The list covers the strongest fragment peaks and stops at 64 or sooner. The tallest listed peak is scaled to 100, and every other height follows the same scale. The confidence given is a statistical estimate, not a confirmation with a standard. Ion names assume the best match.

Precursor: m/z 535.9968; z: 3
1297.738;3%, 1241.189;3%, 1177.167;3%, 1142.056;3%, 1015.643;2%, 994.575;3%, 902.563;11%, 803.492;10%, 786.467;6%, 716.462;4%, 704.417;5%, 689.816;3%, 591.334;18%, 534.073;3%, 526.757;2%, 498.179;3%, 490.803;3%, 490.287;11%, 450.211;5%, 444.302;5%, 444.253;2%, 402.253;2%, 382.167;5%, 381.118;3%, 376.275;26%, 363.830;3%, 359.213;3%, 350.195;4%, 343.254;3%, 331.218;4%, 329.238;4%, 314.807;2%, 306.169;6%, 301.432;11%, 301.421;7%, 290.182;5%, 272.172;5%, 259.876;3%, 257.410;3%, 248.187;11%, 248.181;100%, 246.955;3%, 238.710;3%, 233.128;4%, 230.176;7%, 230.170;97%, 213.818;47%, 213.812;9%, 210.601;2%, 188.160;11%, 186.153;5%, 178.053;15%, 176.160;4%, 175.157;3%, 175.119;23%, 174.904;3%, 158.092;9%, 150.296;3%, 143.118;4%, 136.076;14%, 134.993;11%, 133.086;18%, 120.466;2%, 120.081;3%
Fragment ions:
- 136.076: imm(Y)
- 158.092: y1-NH3+
- 175.119: y1+
- 230.170: whole tag
- 272.172: y2+
- 402.253: y5++
- 490.287: b2+
- 591.334: b3+
- 704.417: b4+
- 716.462: y4+
- 786.467: y5-NH3+
- 803.492: b5+
- 902.563: y6+
- 1015.643: y7+
Best match: [TMT6plex]-PYTIVSSK[TMT6plex]PR, 0.99
Mods: a TMT 6/10/11-plex tag on the N-terminus and a TMT 6/10/11-plex tag on K8
Cleavages seen: 7 of 9
From protein: NADH dehydrogenase [ubiquinone] 1 beta subcomplex subunit 6 (Ndufb6, Q3UIU2)
Neutral mass: 1604.969 Da
Residues the ladder does not order: P1-Y2, S7-K8

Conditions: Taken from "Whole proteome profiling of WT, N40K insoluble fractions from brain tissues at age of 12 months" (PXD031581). The sample originates from Mus musculus. The sample: run type: fraction series; material: hippocampus; time: 12 months of age; extract: RIPA-insoluble fraction (8 M urea, 2% SDS); tmt mix: wild type and N40K transgenic; fraction: 32. Digestion enzyme: trypsin. For these measurements the instrument was Q Exactive HF and fragmentation was done by HCD.